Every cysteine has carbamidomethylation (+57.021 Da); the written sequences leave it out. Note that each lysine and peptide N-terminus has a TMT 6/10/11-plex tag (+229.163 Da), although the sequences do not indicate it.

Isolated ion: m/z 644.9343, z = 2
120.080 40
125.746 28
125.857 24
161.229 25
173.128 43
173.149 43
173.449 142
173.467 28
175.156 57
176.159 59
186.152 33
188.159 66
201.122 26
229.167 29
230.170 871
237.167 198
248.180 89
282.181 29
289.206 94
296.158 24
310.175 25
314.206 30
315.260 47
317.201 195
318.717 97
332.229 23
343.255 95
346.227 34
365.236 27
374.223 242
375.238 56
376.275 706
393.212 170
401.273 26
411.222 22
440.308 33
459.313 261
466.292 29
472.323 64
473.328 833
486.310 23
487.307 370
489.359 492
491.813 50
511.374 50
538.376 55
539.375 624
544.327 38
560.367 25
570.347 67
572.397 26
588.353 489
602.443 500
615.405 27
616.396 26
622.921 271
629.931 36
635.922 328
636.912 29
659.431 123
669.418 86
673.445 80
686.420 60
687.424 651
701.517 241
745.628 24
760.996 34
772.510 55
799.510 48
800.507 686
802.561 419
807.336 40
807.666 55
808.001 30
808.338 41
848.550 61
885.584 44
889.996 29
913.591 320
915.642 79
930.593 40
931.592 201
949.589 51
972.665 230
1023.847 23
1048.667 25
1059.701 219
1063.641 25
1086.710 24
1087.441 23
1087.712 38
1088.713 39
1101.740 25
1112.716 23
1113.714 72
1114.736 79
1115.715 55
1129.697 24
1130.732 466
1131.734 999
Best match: SGITVILK [confident]
Formula: C54[13C]8H111N11[15N]2O15
Error: +0.7 ppm
Share of listed intensity explained: 53%
Bond coverage: 7 of 7
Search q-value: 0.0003
Stretches of unproven order: none
Peak labels: 376.275 y1, 489.359 y2, 602.443 y3, 701.517 y4, 802.561 y5, 915.642 y6, 972.665 y7, 317.201 b1, 374.223 b2, 487.307 b3, 588.353 b4, 687.424 b5, 800.507 b6, 913.591 b7, 570.347 b4-H2O, 669.418 b5-H2O, 289.206 a1, 346.227 a2, 459.313 a3, 659.431 a5, 772.510 a6, 635.922 p-H2O 2+, 173.128 internal-TV-CO, 201.122 internal-TV, 314.206 internal-ITV, 230.170 cleaved tag

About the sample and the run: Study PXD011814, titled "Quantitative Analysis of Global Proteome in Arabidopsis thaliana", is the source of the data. The sample was obtained from Arabidopsis thaliana. Sample conditions: material: seedling. Protease for the digest: trypsin. The measurements used Q Exactive as the mass spectrometer and HCD for fragmentation.